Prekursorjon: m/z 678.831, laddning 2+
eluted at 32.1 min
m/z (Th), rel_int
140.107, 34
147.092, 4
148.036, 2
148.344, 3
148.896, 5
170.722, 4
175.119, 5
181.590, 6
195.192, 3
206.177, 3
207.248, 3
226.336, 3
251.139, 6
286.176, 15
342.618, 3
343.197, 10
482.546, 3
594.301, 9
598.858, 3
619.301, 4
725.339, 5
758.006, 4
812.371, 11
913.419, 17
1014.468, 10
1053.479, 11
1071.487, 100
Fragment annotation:
175.12 y1
594.30 y5
725.34 y6
812.37 y7
913.42 y8
1014.47 y9
1071.49 y10
286.18 b2
343.20 b3
1053.48 y10-H2O
619.30 y11-H2O++
Sequence: TK[+56.0262]GTTSMGNFTR - 0.90
Modified residues: propionylation on K2; Molecular formula: C56H93N17O20S; Matched intensity: 68%; Bonds covered: 7 of 11; Source protein: Large ribosomal subunit protein eL37 (rpl37e, A0A060HIF8); Protein positions: 2-13

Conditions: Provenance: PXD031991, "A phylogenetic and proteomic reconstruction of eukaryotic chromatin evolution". The digest was prepared with trypsin. Fragment spectra were generated by HCD and measured on Orbitrap Fusion Lumos.